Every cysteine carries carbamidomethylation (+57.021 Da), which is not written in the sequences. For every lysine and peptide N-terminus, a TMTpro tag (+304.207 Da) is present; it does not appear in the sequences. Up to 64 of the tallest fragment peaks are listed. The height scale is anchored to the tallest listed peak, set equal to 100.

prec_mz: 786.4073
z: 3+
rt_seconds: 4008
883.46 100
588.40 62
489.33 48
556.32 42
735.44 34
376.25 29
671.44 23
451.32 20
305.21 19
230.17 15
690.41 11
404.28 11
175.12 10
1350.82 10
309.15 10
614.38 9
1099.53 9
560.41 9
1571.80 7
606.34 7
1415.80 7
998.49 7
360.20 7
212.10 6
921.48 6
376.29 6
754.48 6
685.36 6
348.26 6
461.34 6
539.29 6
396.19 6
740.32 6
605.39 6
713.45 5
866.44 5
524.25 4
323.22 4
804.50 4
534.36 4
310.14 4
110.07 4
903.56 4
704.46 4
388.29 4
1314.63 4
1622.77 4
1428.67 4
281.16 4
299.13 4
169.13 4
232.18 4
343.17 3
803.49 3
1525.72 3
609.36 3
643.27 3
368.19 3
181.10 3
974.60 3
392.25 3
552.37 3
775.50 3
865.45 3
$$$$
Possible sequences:
  ALVM[Oxidation]PPNSQTDPTEPVGGAR	0.99
Modifications: oxidation on M4
Chemical formula: C94[13C]7H166N26[15N]2O34S
Intensity explained: 71%
Backbone bonds with an ion: 15 of 19
From protein: Retrotransposon-derived protein PEG10 (Peg10, Q7TN75)
Measured neutral mass: 2356.200 Da
Order not fixed by the main ion series: S8-Q9, P15-V16, G17-A19
Fragment assignments:
y(1) 175.12
internal PN 212.10
internal PNS 299.13
cleaved tag 305.21
internal PPN 309.15
y(4)-NH3 343.17
a(1) 348.26
y(4) 360.20
b(1) 376.25
internal PPNS 396.19
a(2) 461.34
b(2) 489.33
internal PPNSQ 524.25
y(6)-NH3 539.29
y(6) 556.32
a(3) 560.41
b(3) 588.40
internal PNSQTD 643.27
b(4)-CH4SO 671.44
y(7) 685.36
b(4) 735.44
y(9)-H2O 865.45
y(9)-NH3 866.44
y(9) 883.46
y(10) 998.49
y(11) 1099.53
y(13) 1314.63
y(14) 1428.67
y(15) 1525.72
b(12) 1571.80
y(16) 1622.77

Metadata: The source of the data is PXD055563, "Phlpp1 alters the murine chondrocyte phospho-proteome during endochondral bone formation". Sampled organism(s): Mus musculus. The digesting enzyme was trypsin. For these measurements the instrument was Orbitrap Fusion Lumos.